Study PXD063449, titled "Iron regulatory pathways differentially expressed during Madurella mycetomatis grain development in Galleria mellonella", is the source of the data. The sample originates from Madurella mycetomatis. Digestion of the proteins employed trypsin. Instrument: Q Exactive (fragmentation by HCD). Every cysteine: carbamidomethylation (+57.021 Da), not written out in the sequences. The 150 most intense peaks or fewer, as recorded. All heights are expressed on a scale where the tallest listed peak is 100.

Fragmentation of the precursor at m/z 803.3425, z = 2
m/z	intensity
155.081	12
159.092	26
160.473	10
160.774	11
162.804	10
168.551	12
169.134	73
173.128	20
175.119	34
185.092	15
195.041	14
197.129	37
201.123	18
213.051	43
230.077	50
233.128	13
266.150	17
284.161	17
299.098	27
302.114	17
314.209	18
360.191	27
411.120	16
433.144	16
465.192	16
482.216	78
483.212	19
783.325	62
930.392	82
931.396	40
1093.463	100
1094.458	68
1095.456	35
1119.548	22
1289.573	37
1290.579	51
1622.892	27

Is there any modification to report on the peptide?
Nope.

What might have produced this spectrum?
NDSPVYFWDFCR - 99%

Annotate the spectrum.
| m/z | ion |
|---|---|
| 159.092 | immonium W |
| 169.134 | int. PV-CO |
| 175.119 | y1 |
| 185.092 | int. SP |
| 197.129 | int. PV |
| 213.051 | b2-NH3 |
| 230.077 | b2 |
| 266.150 | int. SPV-H2O |
| 284.161 | int. SPV |
| 299.098 | b3-H2O |
| 302.114 | int. WD |
| 360.191 | int. PVY |
| 465.192 | y3-NH3 |
| 482.216 | y3 |
| 783.325 | y5 |
| 930.392 | y6 |
| 931.396 | y6 iso1 |
| 1093.463 | y7 |
| 1094.458 | y7 iso1 |
| 1095.456 | y7 iso2 |
| 1289.573 | y9 |
| 1290.579 | y9 iso1 |

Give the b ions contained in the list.
b2.